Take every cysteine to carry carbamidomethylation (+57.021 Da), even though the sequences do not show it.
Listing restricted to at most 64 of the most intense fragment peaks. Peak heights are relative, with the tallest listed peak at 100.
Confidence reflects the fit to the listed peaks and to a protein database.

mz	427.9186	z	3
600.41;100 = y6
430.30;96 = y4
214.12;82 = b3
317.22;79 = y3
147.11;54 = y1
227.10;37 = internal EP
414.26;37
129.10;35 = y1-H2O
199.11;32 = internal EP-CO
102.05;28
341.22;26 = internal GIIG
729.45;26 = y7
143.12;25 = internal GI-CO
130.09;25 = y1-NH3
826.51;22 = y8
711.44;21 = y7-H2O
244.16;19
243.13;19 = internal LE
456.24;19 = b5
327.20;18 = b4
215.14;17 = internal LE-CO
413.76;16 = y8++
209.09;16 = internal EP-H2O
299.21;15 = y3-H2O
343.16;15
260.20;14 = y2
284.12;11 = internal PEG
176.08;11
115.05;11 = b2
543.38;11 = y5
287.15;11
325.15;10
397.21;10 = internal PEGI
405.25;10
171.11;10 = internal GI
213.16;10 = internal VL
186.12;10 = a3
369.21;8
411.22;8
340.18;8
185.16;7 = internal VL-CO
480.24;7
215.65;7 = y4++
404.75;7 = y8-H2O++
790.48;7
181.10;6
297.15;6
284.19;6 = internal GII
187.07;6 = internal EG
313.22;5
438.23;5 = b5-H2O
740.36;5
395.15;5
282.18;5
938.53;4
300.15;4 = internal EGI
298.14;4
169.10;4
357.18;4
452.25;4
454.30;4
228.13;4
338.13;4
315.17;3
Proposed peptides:
#1 GGVLEPEGIIGIK, 99%
Mods: none | Chemical formula: C58H100N14O18 | Matched intensity: 79% | Bonds covered: 11 of 12 | Species: Sordaria macrospora | Order taken from the database: none

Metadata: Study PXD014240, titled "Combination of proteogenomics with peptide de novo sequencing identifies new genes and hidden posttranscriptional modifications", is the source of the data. This sample is of Sordaria macrospora origin. The sample: strain: R19027 (wild type); genotype: wild type; genome: PRJNA391581; material: mycelium; time: 7 days; medium: BMM liquid medium; method: trypsin digestion, pH 8. Enzymatic digestion was performed using trypsin.